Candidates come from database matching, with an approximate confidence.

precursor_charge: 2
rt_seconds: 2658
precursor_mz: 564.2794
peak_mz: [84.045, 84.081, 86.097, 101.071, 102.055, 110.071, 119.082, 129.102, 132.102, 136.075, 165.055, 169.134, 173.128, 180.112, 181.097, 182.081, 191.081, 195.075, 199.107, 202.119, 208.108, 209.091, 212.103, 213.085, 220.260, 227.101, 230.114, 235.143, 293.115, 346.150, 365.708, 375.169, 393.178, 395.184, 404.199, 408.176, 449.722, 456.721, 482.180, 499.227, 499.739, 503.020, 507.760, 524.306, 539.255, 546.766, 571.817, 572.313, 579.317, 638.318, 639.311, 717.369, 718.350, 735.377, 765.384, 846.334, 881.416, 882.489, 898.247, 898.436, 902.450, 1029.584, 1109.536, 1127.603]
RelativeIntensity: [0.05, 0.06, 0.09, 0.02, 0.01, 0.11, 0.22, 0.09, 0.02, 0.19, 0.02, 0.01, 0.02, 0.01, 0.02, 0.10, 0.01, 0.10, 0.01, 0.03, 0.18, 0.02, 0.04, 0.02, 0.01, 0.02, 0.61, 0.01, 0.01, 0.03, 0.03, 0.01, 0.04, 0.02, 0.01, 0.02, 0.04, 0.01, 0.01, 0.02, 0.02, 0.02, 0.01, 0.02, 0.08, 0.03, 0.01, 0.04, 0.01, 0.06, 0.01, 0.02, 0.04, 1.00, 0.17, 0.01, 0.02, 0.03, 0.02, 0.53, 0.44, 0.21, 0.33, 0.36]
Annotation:
ion	m/z
imm Q-17	84.045
imm Q	101.071
imm Y	136.075
y_1	182.081
a_2	202.119
b_2-18	212.103
b_2-17	213.085
b_2	230.114
b_3-18	375.169
b_3	393.178
y_7^2	449.722
y_4	539.255
y_5	638.318
y_6-18	717.369
y_6-17	718.350
y_6	735.377
y_7-17	881.416
y_7	898.436
Best hit: TQYPVSNRY - 99%
Mods: none
Calculated monoisotopic mass: 1126.5407 Da
Explained intensity: 50%
Bond coverage: 5 of 8
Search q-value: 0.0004
Source protein: Tubby-related protein 4 (TULP4, Q9NRJ4)
Residues: 742-750
Residues the ladder does not order: T1-Q2, S6-R8

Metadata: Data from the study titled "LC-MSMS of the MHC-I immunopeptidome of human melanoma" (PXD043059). The sample was sourced from Homo sapiens. Conditions of this sample: extract: MHC class I immunoprecipitated peptides. The analysis was done without digesting the sample with a protease. For these measurements the instrument was orbitrap.